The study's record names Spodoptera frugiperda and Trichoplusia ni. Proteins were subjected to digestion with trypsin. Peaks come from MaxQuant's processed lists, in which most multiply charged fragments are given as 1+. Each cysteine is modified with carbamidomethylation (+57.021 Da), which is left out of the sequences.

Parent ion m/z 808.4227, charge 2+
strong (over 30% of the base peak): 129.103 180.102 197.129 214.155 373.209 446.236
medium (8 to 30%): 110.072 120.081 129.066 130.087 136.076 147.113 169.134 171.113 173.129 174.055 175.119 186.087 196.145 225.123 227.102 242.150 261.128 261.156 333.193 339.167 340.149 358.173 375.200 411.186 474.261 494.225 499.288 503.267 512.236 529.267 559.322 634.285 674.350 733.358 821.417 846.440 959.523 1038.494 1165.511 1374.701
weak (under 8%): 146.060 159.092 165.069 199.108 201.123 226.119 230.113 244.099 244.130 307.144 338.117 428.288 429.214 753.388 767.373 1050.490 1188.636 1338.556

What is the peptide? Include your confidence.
{"QIDATQLIVCTPEK": "99%"}

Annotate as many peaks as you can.
y1-H2O at 129.10; y1-NH3 at 130.09; y1 at 147.11; a2 at 214.16; b2-NH3 at 225.12; b2 at 242.15; b3-H2O at 339.17; b3-NH3 at 340.15; y3 at 373.21; b4-NH3 at 411.19; y4 at 474.26; b5-NH3 at 512.24; b5 at 529.27; y5 at 634.29; y6 at 733.36; b7-NH3 at 753.39; y7 at 846.44; y8 at 959.52; y10 at 1188.64; y12 at 1374.70